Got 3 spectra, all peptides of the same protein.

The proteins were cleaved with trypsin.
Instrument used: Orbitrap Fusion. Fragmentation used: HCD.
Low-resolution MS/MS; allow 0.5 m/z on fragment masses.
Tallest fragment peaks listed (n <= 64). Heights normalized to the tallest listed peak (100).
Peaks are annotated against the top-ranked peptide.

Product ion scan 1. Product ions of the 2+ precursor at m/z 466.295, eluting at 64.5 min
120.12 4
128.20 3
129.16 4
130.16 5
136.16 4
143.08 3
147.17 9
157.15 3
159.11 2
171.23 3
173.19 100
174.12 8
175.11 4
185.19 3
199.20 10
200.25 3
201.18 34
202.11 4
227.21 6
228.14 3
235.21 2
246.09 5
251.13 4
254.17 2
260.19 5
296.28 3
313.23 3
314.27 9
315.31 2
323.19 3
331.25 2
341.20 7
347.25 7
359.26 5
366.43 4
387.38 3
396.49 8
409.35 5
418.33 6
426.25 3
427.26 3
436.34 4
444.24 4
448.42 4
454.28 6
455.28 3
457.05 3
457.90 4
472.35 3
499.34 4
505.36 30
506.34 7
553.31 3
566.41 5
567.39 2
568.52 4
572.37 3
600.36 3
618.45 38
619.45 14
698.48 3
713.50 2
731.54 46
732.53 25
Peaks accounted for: 129.16 y1-H2O; 130.16 y1-NH3; 147.17 y1; 173.19 a2; 201.18 b2; 260.19 y2; 296.28 b3-H2O; 314.27 b3; 347.25 y3; 409.35 b4-H2O; 418.33 y4; 505.36 y5; 506.34 y5 13C; 618.45 y6; 619.45 y6 13C; 713.50 y7-H2O; 731.54 y7; 732.53 y7 13C
Candidate: SLLLSASIK
P(correct): 0.99

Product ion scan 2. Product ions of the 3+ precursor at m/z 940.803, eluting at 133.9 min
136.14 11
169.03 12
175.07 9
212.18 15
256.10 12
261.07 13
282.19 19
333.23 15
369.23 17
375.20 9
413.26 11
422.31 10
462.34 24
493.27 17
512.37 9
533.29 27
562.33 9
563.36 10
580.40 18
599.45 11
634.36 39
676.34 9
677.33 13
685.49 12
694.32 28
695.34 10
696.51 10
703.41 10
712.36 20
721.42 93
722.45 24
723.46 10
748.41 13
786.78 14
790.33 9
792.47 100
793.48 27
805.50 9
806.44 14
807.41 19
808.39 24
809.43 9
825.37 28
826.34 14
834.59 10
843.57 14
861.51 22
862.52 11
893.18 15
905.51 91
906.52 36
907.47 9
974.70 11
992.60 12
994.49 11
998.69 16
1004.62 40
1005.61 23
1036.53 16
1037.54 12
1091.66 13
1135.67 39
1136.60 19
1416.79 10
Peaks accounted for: 136.14 imm(Y); 175.07 y1; 261.07 b2; 333.23 y3; 375.20 b3; 462.34 y4; 533.29 y5; 634.36 y6; 694.32 b6-H2O; 712.36 b6; 721.42 y7; 722.45 y7 13C; 792.47 y8; 793.48 y8 13C; 807.41 b7-H2O; 808.39 b7-NH3; 809.43 b7-NH3 13C; 825.37 b7; 826.34 b7 13C; 834.59 b16-H2O++; 843.57 b16++; 893.18 y18++; 905.51 y9; 906.52 y9 13C; 998.69 y20++; 1004.62 y10; 1005.61 y10 13C; 1036.53 b9; 1037.54 b9 13C; 1135.67 y11; 1416.79 y14
Candidate: MENSSYLPNPLASPALMVLASTAEASR
P(correct): 0.99

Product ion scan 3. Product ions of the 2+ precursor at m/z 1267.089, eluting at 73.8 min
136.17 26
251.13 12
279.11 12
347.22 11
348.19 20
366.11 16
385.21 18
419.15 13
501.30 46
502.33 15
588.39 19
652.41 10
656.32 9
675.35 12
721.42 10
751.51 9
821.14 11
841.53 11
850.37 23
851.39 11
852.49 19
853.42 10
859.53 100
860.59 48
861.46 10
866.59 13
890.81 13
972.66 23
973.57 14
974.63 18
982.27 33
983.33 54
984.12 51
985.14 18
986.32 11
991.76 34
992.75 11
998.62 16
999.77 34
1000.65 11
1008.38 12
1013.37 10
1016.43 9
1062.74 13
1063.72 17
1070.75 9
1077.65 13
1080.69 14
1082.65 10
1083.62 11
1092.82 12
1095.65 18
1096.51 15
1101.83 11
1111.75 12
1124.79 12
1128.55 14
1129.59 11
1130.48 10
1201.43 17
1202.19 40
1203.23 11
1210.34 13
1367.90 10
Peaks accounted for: 136.17 imm(Y); 347.22 y3; 501.30 y5; 502.33 y5 13C; 588.39 y6; 675.35 y7; 721.42 b7; 850.37 b8; 851.39 b8 13C; 859.53 y9; 860.59 y9 13C; 972.66 y10; 973.57 y10 13C; 999.77 y19++; 1013.37 b9; 1082.65 y11-H2O; 1083.62 y11-NH3 or y21-H2O++; 1092.82 y21++; 1128.55 b10; 1129.59 b10 13C
Candidate: FSDADGKEYDFGTQLPSSSPGSLK
P(correct): 0.99

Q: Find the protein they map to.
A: E3 ubiquitin-protein ligase RNF220 (RNF220, Q5VTB9).

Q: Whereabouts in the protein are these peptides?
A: MENSSYLPNPLASPALMVLASTAEASR (10-36), FSDADGKEYDFGTQLPSSSPGSLK (155-178), SLLLSASIK (269-277).

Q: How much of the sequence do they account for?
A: 60 of 566 amino acid residues (11%).